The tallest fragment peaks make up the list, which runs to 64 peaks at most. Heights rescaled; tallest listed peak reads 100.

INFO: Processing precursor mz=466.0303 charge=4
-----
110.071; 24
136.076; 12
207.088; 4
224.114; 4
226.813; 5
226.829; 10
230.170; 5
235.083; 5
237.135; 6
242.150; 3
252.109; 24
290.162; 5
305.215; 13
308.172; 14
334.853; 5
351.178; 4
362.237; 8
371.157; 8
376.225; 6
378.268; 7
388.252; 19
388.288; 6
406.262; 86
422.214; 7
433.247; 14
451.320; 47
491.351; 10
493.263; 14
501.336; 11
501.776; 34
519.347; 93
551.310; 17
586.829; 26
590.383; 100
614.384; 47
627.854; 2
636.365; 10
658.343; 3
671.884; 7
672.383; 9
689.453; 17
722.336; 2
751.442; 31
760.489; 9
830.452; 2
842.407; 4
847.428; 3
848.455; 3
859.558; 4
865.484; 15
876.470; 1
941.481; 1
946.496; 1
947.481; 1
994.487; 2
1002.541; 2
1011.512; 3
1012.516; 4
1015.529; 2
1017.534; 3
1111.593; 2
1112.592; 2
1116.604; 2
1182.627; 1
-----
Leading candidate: (+304.21)-TLAVAVHNHYK(+304.21)
Est. probability: 99%
Elemental formula: C73[13C]14H139N19[15N]4O21
Bonds covered: 10 of 10
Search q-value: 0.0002
Organism: Bdellovibrio bacteriovorus
Neutral mass: 1860.092 Da
Fragment matches:
590.383,b3
519.347,b2
406.262,b1
614.384,y2
451.320,y1
501.776,y5++
751.442,y3
586.829,y7++
110.071,H immonium
252.109,internal-HN
689.453,b4
551.310,y6++
865.484,y4
493.263,y5-NH3++
308.172,internal-AVH
433.247,y4++
305.215,intact tag
136.076,Y immonium
501.336,b2-H2O
491.351,a2
636.365,y8++
760.489,b5
672.383,y9++ 13C
422.214,internal-AVHN
378.268,a1
671.884,y9++
237.135,internal-VH
376.225,y3++
334.853,y5+++
351.178,internal-VHN
859.558,b6
224.114,internal-HN-CO
848.455,y4-NH3
242.150,internal-AVA
627.854,y8-NH3++
1002.541,y5

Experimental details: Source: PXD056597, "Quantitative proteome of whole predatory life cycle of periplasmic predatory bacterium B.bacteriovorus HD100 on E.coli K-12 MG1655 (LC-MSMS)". Origin (species): Bdellovibrio bacteriovorus HD100. The sample: strain: HD100 and K-12 MG1655; material: cell pellet; genotype: wild type; medium: Ca/HEPES buffer. Protease: trypsin. Spectra from Orbitrap Fusion Lumos.